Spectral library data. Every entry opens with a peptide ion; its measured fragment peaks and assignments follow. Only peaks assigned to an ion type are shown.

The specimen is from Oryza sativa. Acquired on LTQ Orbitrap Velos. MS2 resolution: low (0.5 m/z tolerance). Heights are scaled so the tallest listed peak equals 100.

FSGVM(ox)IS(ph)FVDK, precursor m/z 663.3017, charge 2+
129.10	61	y1-H2O+
147.11	100	y1+
207.11	59	a2+
217.10	12	b2-H2O+
235.11	26	b2+
274.12	10	b3-H2O+
361.24	12	y3+
508.31	17	y4+
546.25	13	y9++
589.77	33	y10++
654.29	17	parent-H2O++
818.29	50	b7+
947.44	21	b8-H2O+
948.44	6	b8-H2O+ isotope
965.36	17	b8+
1034.48	11	y8+
1073.47	6	y9-H2O+
1091.50	39	y9+
1092.49	13	y9+ isotope
1151.50	30	a10+
1160.51	6	y10-H2O+
1178.53	28	y10+
1179.51	26	b10+
1180.49	16	b10+ isotope
Match confidence: 99%

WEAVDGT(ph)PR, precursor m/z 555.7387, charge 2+
316.27	40	b2+
369.25	16	b3-H2O+
387.31	53	b3+
462.77	30	y8++
510.32	25	y4+
724.36	100	y6+
795.42	82	y7+
796.50	36	y7+ isotope
924.48	47	y8+
925.60	18	y8+ isotope
Match confidence: 95%